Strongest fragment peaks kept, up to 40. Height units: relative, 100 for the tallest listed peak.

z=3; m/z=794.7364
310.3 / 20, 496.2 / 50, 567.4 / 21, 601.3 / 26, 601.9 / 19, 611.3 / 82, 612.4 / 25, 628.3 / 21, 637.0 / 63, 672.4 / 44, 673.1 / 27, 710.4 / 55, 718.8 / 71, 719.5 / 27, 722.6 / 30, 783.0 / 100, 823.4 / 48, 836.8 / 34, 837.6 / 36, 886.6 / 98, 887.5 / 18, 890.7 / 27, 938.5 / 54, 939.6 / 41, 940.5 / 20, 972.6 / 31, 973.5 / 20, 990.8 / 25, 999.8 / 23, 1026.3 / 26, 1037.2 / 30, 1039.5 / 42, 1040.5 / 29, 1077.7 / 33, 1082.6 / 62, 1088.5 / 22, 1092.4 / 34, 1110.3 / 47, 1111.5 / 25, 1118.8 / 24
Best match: VTIATVDTATDLAATDLVDGEYK [0.99]
Modified residues: none; Molecular formula: C103H168N24O40; Mass error: +1.0 ppm; Matched intensity: 60%; Measured neutral mass: 2381.187 Da; Residues the ladder does not order: V1-A4, T5-D11
Interpreted peaks: 310.3: y2, 496.2: y4, 567.4: b6-H2O, 601.3: b12++, 611.3: y5, 612.4: y5 13C, 637.0: b13++, 672.4: b14++, 710.4: y6, 823.4: y7, 836.8: b17++, 886.6: b18++, 890.7: y17-H2O++, 938.5: y8, 939.6: y8 13C, 972.6: b20++, 999.8: y19++, 1026.3: y20-H2O++, 1037.2: b21++, 1039.5: y9, 1040.5: y9 13C, 1088.5: b11, 1118.8: b22++

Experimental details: Species listed for the study: Bathymodiolus thermophilus and Bathymodiolus azoricus. Conditions of this sample: material: gill tissue. The protease used was trypsin. The fragment scans are low resolution (about ±0.5 m/z).